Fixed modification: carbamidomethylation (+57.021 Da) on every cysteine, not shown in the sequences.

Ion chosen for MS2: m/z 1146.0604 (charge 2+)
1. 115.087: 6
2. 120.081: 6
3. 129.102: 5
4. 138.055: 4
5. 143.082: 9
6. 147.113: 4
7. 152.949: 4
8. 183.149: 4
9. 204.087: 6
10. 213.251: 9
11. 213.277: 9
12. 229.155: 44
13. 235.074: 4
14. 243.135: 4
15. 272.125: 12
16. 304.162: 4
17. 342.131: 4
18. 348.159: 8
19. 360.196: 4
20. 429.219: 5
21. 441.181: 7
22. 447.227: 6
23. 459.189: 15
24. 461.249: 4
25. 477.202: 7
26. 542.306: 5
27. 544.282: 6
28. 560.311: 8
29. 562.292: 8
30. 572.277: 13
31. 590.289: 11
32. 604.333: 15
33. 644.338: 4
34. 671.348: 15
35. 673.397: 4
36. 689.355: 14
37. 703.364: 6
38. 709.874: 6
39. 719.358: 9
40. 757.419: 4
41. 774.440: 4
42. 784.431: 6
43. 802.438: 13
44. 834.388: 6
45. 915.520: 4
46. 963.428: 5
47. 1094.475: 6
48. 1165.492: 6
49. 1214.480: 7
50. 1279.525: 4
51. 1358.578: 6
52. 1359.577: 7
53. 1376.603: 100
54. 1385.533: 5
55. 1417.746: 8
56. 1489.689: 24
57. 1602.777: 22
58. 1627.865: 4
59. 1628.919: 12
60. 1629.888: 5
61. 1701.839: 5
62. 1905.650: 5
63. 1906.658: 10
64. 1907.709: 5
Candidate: ELSM[+15.9949]LVLLPNAMEDDGTGLEK [almost certain, 99%]
Modifications: oxidation on M4
Chemical formula: C97H163N23O36S2
Theoretical neutral mass: 2290.1073 Da
Precursor mass error: -0.4 ppm
Bond coverage: 13 of 20
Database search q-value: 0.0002
Protein match: Serpin B6 (serpinb1l3, Q7T309)
Residues: 226-246
Species: Danio rerio
Precursor neutral mass: 2290.106 Da
Ions assigned:
129.102,y1-H2O
147.113,y1
235.074,internal SM[+15.9949]
243.135,b2
348.159,internal LSM[+15.9949]
360.196,internal M[+15.9949]LV
447.227,internal SM[+15.9949]LV
459.189,b4-H2O
477.202,b4
562.292,a5
572.277,b5-H2O
590.289,b5
604.333,y6
671.348,b6-H2O
689.355,b6
719.358,y7
774.440,a7
784.431,b7-H2O
802.438,b7
834.388,y8
915.520,b8
963.428,y9
1094.475,y10
1165.492,y11
1358.578,y13-H2O
1359.577,y13-NH3
1376.603,y13
1489.689,y14
1602.777,y15
1701.839,y16

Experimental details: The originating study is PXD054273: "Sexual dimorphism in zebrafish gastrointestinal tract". The sample originates from Danio rerio. Label-free proteomics of the zebrafish gastrointestinal tract to identify proteins underlying sexual dimorphism in digestion, absorption and drug metabolism. Enzyme: trypsin. Precursors were fragmented using HCD; instrument: Q Exactive HF.